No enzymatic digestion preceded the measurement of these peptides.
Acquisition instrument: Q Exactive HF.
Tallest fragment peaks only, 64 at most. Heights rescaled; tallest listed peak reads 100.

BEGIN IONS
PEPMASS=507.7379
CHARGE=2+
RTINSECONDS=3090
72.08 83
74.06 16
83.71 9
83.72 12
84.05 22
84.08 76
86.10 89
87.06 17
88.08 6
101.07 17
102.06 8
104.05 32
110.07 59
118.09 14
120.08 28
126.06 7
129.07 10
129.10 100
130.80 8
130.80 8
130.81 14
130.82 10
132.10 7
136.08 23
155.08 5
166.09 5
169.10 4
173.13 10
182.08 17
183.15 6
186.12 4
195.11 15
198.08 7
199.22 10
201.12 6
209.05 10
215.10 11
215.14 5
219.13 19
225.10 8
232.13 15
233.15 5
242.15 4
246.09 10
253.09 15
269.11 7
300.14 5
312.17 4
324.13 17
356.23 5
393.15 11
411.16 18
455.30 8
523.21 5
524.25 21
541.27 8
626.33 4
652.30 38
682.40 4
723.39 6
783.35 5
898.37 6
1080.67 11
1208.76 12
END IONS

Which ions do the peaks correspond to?
118.09 y1 +V
232.13 y2 +N
253.09 b2 +DH
324.13 b3 +A
411.16 b4 +S
524.25 b5 +I
652.30 b6 +Q
783.35 b7 +M
215.10 y2-NH3
393.15 b4-H2O
225.10 a2
173.13 int(SI-CO)
201.12 int(SI)
242.15 int(IQ)
246.09 int(MN)
72.08 imm(V)
84.05 imm(Q-NH3)
86.10 imm(L/I)
87.06 imm(N)
101.07 imm(Q)
104.05 imm(M)
110.07 imm(H)

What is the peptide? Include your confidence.
DHASIQMNV (99%)

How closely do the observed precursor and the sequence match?
By calculation the m/z is 507.7373, which means an error of +1.2 ppm.

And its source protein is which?
Small ribosomal subunit protein eS21 (RPS21, P63220), residues 28 to 36.

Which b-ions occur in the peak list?
b2, b3, b4, b5, b6 and b7.